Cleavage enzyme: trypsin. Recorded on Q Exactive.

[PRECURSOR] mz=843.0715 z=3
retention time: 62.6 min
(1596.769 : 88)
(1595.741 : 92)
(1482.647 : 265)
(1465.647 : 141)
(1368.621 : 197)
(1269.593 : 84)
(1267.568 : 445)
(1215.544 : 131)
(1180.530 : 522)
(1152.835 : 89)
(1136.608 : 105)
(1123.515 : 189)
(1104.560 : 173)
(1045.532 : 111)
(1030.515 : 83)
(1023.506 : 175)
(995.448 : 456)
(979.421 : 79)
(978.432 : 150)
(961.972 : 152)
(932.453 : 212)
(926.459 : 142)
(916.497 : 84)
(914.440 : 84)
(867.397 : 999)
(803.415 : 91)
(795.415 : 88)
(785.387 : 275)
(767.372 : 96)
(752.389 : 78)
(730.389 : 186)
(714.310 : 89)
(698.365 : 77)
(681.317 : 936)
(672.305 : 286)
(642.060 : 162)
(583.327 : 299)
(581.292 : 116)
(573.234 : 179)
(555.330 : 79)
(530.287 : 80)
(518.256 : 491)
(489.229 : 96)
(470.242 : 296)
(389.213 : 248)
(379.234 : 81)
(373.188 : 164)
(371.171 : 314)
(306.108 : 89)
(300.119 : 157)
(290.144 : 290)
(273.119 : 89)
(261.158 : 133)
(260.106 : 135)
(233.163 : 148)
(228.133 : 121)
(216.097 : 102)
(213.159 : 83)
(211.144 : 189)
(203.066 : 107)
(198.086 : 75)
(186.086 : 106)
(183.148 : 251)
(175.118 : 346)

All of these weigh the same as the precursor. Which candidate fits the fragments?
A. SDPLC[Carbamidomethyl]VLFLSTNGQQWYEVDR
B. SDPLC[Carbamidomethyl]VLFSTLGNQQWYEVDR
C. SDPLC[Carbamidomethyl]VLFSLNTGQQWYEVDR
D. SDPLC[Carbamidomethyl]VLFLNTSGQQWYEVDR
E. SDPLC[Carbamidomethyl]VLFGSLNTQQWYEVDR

D, i.e. SDPLC[Carbamidomethyl]VLFLNTSGQQWYEVDR.

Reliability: high
Explained peaks: 175.118 [y1], 183.148 [internal-PL-CO], 186.086 [internal-GQ], 198.086 [internal-NT-H2O], 203.066 [b2], 211.144 [internal-PL], 213.159 [internal-VL], 216.097 [internal-NT], 228.133 [internal-LN], 233.163 [internal-LF-CO], 260.106 [internal-C[Carbamidomethyl]V], 261.158 [internal-LF], 273.119 [y2-NH3], 290.144 [y2], 300.119 [b3], 371.171 [internal-PLC[Carbamidomethyl]], 373.188 [internal-LC[Carbamidomethyl]V], 389.213 [y3], 470.242 [internal-PLC[Carbamidomethyl]V], 489.229 [y7-H2O(2+)], 518.256 [y4], 573.234 [b5], 583.327 [internal-PLC[Carbamidomethyl]VL], 672.305 [b6], 681.317 [y5], 730.389 [internal-PLC[Carbamidomethyl]VLF], 767.372 [b7-H2O], 785.387 [b7], 867.397 [y6], 914.440 [b8-H2O], 932.453 [b8], 978.432 [y7-NH3], 995.448 [y7], 1045.532 [b9], 1123.515 [y8], 1180.530 [y9], 1267.568 [y10], 1368.621 [y11], 1465.647 [y12-NH3], 1482.647 [y12], 1595.741 [y13]